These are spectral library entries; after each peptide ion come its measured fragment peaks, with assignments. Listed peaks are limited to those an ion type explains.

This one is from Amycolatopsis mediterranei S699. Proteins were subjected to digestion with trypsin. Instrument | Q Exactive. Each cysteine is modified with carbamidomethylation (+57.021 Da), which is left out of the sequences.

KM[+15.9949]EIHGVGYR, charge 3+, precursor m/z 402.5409
```
Peak: 801.434 / 3 (y7)
Peak: 688.352 / 21 (y6)
Peak: 551.292 / 90 (y5)
Peak: 539.260 / 7 (y9^2+)
Peak: 534.265 / 4 (y5-NH3)
Peak: 518.261 / 9 (b4)
Peak: 507.260 / 26 (y9-CH4SO^2+)
Peak: 501.238 / 10 (b4-NH3)
Peak: 494.270 / 18 (y4)
Peak: 490.270 / 3 (a4)
Peak: 465.742 / 6 (y8^2+)
Peak: 456.737 / 5 (y8-H2O^2+)
Peak: 454.263 / 3 (b4-CH4SO)
Peak: 405.179 / 3 (b3)
Peak: 396.864 / 5 (parent-NH3^3+)
Peak: 395.202 / 34 (y3)
Peak: 390.169 / 6 (int M[+15.9949]EI)
Peak: 388.154 / 6 (b3-NH3)
Peak: 378.177 / 6 (y3-NH3)
Peak: 356.672 / 5 (b6^2+)
Peak: 348.162 / 5 (b6-NH3^2+)
Peak: 344.678 / 36 (y6^2+)
Peak: 338.180 / 6 (y2)
Peak: 328.165 / 7 (b5^2+)
Peak: 321.156 / 5 (y2-NH3)
Peak: 319.651 / 9 (b5-NH3^2+)
Peak: 277.083 / 7 (int M[+15.9949]E)
Peak: 259.110 / 4 (b2-NH3)
Peak: 251.149 / 5 (int IH)
Peak: 223.154 / 2 (int IH-CO)
Peak: 175.118 / 51 (y1)
Peak: 158.092 / 10 (y1-NH3)
Peak: 136.075 / 13 (imm(Y))
Peak: 112.087 / 6 (imm(R-NH3))
Peak: 110.071 / 87 (imm(H))
Peak: 102.055 / 3 (imm(E))
Peak: 86.097 / 25 (imm(L/I))
Peak: 84.081 / 100 (imm(K-NH3))
```
Match probability: 0.99

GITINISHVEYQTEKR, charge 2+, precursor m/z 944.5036
```
Peak: 1504.756 / 30 (y12 M+1)
Peak: 1503.758 / 24 (y12)
Peak: 1276.646 / 100 (y10)
Peak: 1189.596 / 57 (y9)
Peak: 1052.533 / 20 (y8)
Peak: 953.464 / 58 (y7)
Peak: 935.991 / 23 (parent-NH3^2+)
Peak: 824.436 / 18 (y6)
Peak: 303.217 / 21 (y2)
Peak: 272.161 / 59 (b3)
Peak: 175.119 / 20 (y1)
```
Match probability: 0.99

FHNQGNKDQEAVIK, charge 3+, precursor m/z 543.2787
```
Peak: 1101.588 / 6 (y10)
Peak: 802.429 / 45 (y7)
Peak: 740.883 / 4 (y13^2+)
Peak: 698.292 / 6 (b6)
Peak: 687.400 / 20 (y6)
Peak: 672.350 / 32 (y12^2+)
Peak: 663.839 / 9 (y12-NH3^2+)
Peak: 635.282 / 27 (b11^2+)
Peak: 626.771 / 10 (b11-NH3^2+)
Peak: 606.819 / 4 (y11-NH3^2+)
Peak: 599.765 / 5 (b10^2+)
Peak: 584.261 / 4 (b5)
Peak: 559.346 / 6 (y5)
Peak: 535.246 / 9 (b9^2+)
Peak: 527.234 / 6 (b4)
Peak: 494.251 / 30 (y13^3+)
Peak: 444.172 / 9 (int DQEA)
Peak: 430.302 / 10 (y4)
Peak: 399.176 / 17 (b3)
Peak: 373.134 / 5 (int DQE)
Peak: 359.264 / 5 (y3)
Peak: 285.134 / 86 (b2)
Peak: 260.197 / 38 (y2)
Peak: 257.140 / 28 (a2)
Peak: 147.112 / 64 (y1)
Peak: 130.086 / 46 (y1-NH3)
Peak: 129.102 / 100 (y1-H2O)
Peak: 120.081 / 46 (imm(F))
```
Match probability: 0.99

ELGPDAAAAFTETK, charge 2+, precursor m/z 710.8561
```
Peak: 1178.561 / 47 (y12)
Peak: 1121.533 / 16 (y11)
Peak: 1024.492 / 53 (y10)
Peak: 909.458 / 53 (y9)
Peak: 838.431 / 91 (y8)
Peak: 767.390 / 100 (y7)
Peak: 696.354 / 66 (y6)
Peak: 625.314 / 21 (y5)
Peak: 565.266 / 17 (b6-H2O)
Peak: 561.277 / 22 (y11^2+)
Peak: 494.222 / 50 (b5-H2O)
Peak: 478.250 / 19 (y4)
Peak: 355.159 / 15 (int PDAA)
Peak: 341.143 / 27 (int GPDA)
Peak: 284.124 / 16 (int PDA)
Peak: 248.161 / 28 (y2)
Peak: 225.122 / 25 (b2-H2O)
Peak: 215.139 / 99 (a2)
Peak: 213.087 / 22 (int PD)
Peak: 171.113 / 52 (int LG)
Peak: 147.113 / 19 (y1)
Peak: 143.118 / 22 (int LG-CO)
Peak: 129.102 / 24 (y1-H2O)
Peak: 120.081 / 83 (imm(F))
Peak: 102.056 / 13 (a1)
```
Match probability: 0.90

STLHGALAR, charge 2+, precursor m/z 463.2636
```
Peak: 737.439 / 13 (y7)
Peak: 680.370 / 1 (b7)
Peak: 624.356 / 58 (y6)
Peak: 607.335 / 3 (y6-NH3)
Peak: 496.249 / 3 (b5)
Peak: 487.297 / 100 (y5)
Peak: 470.273 / 1 (y5-NH3)
Peak: 454.258 / 5 (parent-H2O^2+)
Peak: 439.228 / 7 (b4)
Peak: 430.277 / 11 (y4)
Peak: 419.749 / 5 (y8^2+)
Peak: 411.234 / 8 (y8-NH3^2+)
Peak: 379.207 / 2 (int LHGA)
Peak: 369.223 / 16 (y7^2+)
Peak: 359.241 / 3 (y3)
Peak: 312.682 / 93 (y6^2+)
Peak: 308.171 / 1 (int LHG)
Peak: 284.159 / 7 (b3-H2O)
Peak: 266.124 / 1 (int HGA)
Peak: 251.150 / 10 (int LH)
Peak: 246.157 / 3 (y2)
Peak: 242.150 / 3 (int GAL)
Peak: 229.129 / 4 (y2-NH3)
Peak: 223.154 / 6 (int LH-CO)
Peak: 195.088 / 3 (int HG)
Peak: 189.086 / 16 (b2)
Peak: 175.119 / 23 (y1)
Peak: 171.076 / 7 (b2-H2O)
Peak: 161.092 / 10 (a2)
Peak: 158.092 / 4 (y1-NH3)
Peak: 110.071 / 67 (imm(H))
Peak: 86.097 / 59 (imm(L/I))
Peak: 74.061 / 3 (imm(T))
```
Match probability: 0.99